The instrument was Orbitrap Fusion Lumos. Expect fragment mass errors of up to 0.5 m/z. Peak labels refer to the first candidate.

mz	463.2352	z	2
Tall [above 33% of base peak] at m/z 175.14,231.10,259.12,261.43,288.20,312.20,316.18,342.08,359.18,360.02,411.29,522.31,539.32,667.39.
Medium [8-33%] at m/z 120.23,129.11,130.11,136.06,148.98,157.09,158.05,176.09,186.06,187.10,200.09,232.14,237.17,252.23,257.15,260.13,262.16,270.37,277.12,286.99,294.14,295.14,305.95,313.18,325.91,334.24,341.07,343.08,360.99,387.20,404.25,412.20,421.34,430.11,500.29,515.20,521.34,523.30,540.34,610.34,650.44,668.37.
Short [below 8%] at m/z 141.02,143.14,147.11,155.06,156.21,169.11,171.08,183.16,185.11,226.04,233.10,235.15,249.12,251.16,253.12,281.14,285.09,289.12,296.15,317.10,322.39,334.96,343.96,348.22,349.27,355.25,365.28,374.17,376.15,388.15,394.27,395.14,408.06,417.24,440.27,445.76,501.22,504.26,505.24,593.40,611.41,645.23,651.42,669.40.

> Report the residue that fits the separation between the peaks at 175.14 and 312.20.
The step is 137.06; histidine (H) has residue mass 137.06 and matches it.

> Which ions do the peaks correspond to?
| m/z | ion |
|---|---|
| 175.14 | y1 +R |
| 312.20 | y2 +H |
| 411.29 | y3 +V |
| 539.32 | y4 +Q |
| 270.37 | y4²⁺ |
| 610.34 | y5 +A |
| 667.39 | y6 +G |
| 334.24 | y6²⁺ |
| 259.12 | b2 +(-nh3)-QF |
| 316.18 | b3 +G |
| 387.20 | b4 +A |
| 515.20 | b5 +Q |
| 157.09 | y1-H2O |
| 295.14 | y2-NH3 |
| 394.27 | y3-NH3 |
| 231.10 | a2 |
| 288.20 | a3 |
| 120.23 | imm(F) |
| 388.15 | b4+i |
| 412.20 | y3+i |
| 540.34 | y4+i |
| 611.41 | y5+i |
| 668.37 | y6+i |

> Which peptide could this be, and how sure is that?
(-nh3)-QFGAQVHR
Chance of being right: 99%

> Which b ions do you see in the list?
b2, b3, b4 and b5.